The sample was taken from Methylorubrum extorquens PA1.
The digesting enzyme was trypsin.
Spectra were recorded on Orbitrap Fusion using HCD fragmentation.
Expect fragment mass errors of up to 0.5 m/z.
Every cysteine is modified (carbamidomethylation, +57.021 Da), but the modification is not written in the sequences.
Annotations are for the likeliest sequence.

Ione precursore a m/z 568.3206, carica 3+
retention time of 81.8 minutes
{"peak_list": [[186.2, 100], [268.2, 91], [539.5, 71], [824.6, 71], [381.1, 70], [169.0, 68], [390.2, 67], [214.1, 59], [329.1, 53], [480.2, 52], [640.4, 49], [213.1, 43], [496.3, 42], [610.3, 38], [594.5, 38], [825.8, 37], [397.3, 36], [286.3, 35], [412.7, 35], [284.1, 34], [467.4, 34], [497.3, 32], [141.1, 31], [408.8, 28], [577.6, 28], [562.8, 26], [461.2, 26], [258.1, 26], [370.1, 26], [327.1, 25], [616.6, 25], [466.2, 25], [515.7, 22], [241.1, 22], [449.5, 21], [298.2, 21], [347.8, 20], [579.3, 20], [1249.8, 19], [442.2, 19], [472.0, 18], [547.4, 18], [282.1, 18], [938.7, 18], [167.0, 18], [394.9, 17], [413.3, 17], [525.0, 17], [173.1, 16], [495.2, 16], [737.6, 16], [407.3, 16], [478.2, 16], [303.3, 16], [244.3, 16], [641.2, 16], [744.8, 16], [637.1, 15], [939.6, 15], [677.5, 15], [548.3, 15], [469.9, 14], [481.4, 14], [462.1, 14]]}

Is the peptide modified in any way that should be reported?
No modifications to list.

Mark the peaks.
329.1: y3, 442.2: y4, 539.5: y5, 640.4: y6, 824.6: y8, 412.7: y8 2+, 938.7: y9, 469.9: y9 2+, 1249.8: y12, 173.1: b2, 286.3: b3, 616.6: y12-H2O 2+, 268.2: b3-H2O, 480.2: b10-H2O 2+, 258.1: a3, 562.8: precursor-H2O 3+

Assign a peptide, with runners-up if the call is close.
* DGLPAVIVNPSTPIGPR (99%)

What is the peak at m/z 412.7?
mz=412.7; ion=y8 2+; description=the last 8 residues (PSTPIGPR), charge 2+

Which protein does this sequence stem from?
Putative dihydroflavonol-4-reductase (Dihydrokaempferol 4-reductase) (TK0001_4085, A0A2N9ATM1), residues 177 to 193 (not unique: other genes encoding it, 2).

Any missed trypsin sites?
No, none.

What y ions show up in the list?
y3, y4, y5, y6, y8, y9 and y12.